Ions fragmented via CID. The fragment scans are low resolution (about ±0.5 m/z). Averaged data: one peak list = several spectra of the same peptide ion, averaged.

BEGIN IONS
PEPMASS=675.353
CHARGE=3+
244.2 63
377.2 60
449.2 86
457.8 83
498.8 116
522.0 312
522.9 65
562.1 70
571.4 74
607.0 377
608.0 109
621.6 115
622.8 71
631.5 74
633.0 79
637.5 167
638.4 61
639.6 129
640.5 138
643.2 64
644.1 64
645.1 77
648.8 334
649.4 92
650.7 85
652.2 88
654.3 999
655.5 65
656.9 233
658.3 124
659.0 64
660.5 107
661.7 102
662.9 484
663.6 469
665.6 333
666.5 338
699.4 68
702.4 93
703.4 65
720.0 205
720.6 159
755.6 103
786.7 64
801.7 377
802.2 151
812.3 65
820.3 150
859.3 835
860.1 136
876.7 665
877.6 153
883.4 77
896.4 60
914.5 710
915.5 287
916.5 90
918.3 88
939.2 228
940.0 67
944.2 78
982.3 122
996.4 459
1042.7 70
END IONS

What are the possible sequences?
M(ox)C(cam)DYIIAVKPDLVITEK - 99%

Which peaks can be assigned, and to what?
377.2: y3, 702.4: y6, 914.5: y8, 457.8: y8(2+), 1042.7: y9, 522.0: y9(2+), 607.0: y11(2+), 663.6: y12(2+), 720.0: y13(2+), 801.7: y14(2+), 859.3: y15(2+), 939.2: y16(2+), 699.4: b5, 812.3: b6, 883.4: b7, 982.3: b8, 915.5: y8+i

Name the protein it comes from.
T-complex protein 1 subunit gamma (cct3, O74341), residues 276 to 292.